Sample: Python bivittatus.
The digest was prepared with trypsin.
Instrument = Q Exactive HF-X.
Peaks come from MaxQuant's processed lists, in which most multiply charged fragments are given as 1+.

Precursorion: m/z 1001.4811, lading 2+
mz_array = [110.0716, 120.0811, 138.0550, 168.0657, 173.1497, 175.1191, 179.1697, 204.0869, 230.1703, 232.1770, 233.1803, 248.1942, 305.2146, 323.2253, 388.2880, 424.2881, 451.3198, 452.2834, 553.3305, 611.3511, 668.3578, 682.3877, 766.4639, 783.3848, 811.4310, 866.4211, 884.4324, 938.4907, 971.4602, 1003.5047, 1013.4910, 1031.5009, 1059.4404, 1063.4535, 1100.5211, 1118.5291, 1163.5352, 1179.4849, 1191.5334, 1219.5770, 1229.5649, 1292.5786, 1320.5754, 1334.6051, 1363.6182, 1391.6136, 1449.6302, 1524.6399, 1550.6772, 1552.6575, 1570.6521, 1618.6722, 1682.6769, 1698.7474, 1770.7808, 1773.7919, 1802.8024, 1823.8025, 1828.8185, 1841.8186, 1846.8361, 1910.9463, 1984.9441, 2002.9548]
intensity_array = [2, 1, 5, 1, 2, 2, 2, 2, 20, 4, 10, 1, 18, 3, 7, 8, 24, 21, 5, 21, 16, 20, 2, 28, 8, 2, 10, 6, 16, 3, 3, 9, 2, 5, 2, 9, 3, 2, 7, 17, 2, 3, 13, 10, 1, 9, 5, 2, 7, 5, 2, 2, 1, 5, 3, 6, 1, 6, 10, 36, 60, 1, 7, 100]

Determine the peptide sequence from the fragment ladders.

The precursor's neutral mass is 2000.948 Da, given m/z 1001.4811 and charge 2+.

The y-ion series, read from the C-terminus, with a start of 19.018 (water plus a proton):
y1 451.3198: +432.3020 = K(+304.21)
y2 611.3511: +160.0313 = C(+57.02)
y3 682.3877: +71.0366 = A
y4 811.4310: +129.0433 = E
y5 971.4602: +160.0292 = C(+57.02)
y6 1118.5291: +147.0689 = F
y7 1219.5770: +101.0479 = T
y8 1334.6051: +115.0281 = D
y9 1449.6302: +115.0251 = D
y10 1550.6772: +101.0470 = T
Final y -> MH+: 451.28 = F with the terminal +304.21

The b ions, taken from the N-terminus, build up from a proton (1.007):
b1 452.2834: +451.2761 = F with the terminal +304.21
b2 553.3305: +101.0471 = T
b3 668.3578: +115.0273 = D
b4 783.3848: +115.0270 = D
b5 884.4324: +101.0476 = T
b6 1031.5009: +147.0685 = F
b7 1191.5334: +160.0325 = C(+57.02)
b8 1320.5754: +129.0420 = E
b9 1391.6136: +71.0382 = A
From the last b ion up to MH+ less water: 592.33 = a mass that would fit C(+57.02) + K(+304.21)

This spectrum was matched to [+304.2071]-FTDDTFC[+57.0215]EAC[+57.0215]K[+304.2071], which has a computed mass of 2000.947 Da.

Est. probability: 0.99
Identified fragments: 120.0811 -> Imm-F | 305.2146 -> whole tag | 424.2881 -> a_1 | 451.3198 -> y_1 | 452.2834 -> b_1 | 553.3305 -> b_2 | 611.3511 -> y_2 | 668.3578 -> b_3 | 682.3877 -> y_3 | 783.3848 -> b_4 | 811.4310 -> y_4 | 866.4211 -> b_5-H2O | 884.4324 -> b_5 | 971.4602 -> y_5 | 1003.5047 -> a_6 | 1013.4910 -> b_6-H2O | 1031.5009 -> b_6 | 1100.5211 -> y_6-H2O | 1118.5291 -> y_6 | 1163.5352 -> a_7 | 1191.5334 -> b_7 | 1219.5770 -> y_7 | 1292.5786 -> a_8 | 1320.5754 -> b_8 | 1334.6051 -> y_8 | 1363.6182 -> a_9 | 1391.6136 -> b_9 | 1449.6302 -> y_9 | 1550.6772 -> y_10